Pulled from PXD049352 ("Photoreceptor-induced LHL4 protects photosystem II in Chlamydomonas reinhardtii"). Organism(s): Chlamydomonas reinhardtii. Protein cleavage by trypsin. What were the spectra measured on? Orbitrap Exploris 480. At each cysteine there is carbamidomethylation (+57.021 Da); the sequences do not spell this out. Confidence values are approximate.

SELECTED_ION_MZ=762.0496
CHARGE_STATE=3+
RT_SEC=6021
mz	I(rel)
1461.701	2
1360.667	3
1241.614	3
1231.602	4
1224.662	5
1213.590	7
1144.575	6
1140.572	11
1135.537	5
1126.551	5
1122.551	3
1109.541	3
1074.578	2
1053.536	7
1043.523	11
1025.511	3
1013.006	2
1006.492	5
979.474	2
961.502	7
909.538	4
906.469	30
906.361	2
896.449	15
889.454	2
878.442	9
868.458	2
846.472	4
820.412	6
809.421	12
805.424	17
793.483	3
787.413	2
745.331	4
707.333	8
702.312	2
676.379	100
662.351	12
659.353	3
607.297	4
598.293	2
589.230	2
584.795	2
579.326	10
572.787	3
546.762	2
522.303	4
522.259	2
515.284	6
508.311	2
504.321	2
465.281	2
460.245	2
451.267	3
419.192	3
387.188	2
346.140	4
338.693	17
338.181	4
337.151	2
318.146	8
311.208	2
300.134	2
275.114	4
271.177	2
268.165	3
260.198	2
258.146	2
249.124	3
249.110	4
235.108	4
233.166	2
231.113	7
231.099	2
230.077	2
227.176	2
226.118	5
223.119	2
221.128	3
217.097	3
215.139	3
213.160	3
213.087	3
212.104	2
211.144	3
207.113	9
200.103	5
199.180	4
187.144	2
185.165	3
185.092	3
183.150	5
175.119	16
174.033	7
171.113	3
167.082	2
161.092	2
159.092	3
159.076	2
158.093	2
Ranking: {"KGSELFFSFTSFTEPGALYR": "99%"}
Calculated monoisotopic mass: 2283.1212 Da
Mass error: +2.5 ppm
Intensity explained: 69%
Order not fixed by the main ion series: K1-S3, E4-L5
Fragment matches: y1-NH3 at 158.093, y1 at 175.119, int(FS-CO) at 207.113, int(TE-H2O) at 213.087, int(FS-H2O) at 217.097, int(FT-CO) at 221.128, int(PGA) at 226.118, int(TE) at 231.099, int(FT-H2O) at 231.113, int(FS) at 235.108, int(FT) at 249.124, b5 2+ at 258.146, y2 at 338.181, y6 2+ at 338.693, int(GSEL) at 387.188, y3 at 451.267, b5 at 515.284, b9 2+ at 522.259, y4 at 522.303, b10 2+ at 572.787, y5 at 579.326, b11-H2O 2+ at 607.297, y6-NH3 at 659.353, b6 at 662.351, y6 at 676.379, y7-H2O at 787.413, y7 at 805.424, b7 at 809.421, a8 at 868.458, b8-H2O at 878.442, b8 at 896.449, y8 at 906.469, y17 2+ at 1006.492, b9-H2O at 1025.511, b9 at 1043.523, y9 at 1053.536, y10-H2O at 1122.551, b10-H2O at 1126.551, y10 at 1140.572, b10 at 1144.575, b11-H2O at 1213.590, b11 at 1231.602, y11 at 1241.614, b12-H2O at 1360.667, b13-H2O at 1461.701